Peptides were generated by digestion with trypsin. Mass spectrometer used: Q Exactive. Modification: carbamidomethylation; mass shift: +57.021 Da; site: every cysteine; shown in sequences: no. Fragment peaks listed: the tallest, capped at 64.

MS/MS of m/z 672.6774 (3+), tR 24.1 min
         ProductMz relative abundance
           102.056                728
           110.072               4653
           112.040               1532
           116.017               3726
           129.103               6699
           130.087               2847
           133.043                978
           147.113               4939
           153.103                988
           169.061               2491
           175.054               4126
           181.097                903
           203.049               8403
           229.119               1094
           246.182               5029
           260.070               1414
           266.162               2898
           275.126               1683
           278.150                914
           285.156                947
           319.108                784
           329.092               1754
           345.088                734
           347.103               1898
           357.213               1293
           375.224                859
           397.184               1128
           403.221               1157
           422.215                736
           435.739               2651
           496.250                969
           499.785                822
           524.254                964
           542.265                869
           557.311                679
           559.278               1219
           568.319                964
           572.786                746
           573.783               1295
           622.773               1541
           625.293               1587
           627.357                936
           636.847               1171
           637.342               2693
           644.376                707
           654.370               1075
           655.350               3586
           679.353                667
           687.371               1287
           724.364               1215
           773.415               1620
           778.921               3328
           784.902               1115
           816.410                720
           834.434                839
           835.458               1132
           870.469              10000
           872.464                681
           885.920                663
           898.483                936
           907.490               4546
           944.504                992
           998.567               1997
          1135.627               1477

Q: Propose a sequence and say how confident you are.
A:
* (+42.01)-CGSLGNIHHKPGGGQVEVK, probability 90%

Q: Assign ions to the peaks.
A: 870.469 (y9); 203.049 (b1); 129.103 (y1-H2O); 246.182 (y2); 147.113 (y1); 110.072 (imm H); 907.490 (y18++); 175.054 (a1); 778.921 (y15++); 266.162 (int. HK); 130.087 (y1-NH3); 435.739 (y9++); 998.567 (y10); 347.103 (b3); 329.092 (b3-H2O); 275.126 (int. HH); 773.415 (y8); 1135.627 (y11); 260.070 (b2); 573.783 (b10++); 357.213 (y3-H2O); 636.847 (y12++); 403.221 (int. HHK); 835.458 (y16++); 397.184 (int. PGGGQ); 229.119 (int. VE); 133.043 (imm C(cam)); 496.250 (int. PGGGQV); 568.319 (y11++); 285.156 (int. LGN); 898.483 (y18-H2O++); 375.224 (y3); 499.785 (y10++); 319.108 (a3); 422.215 (int. GNIH); 102.056 (imm E); 557.311 (y16+++); 885.920 (b17++)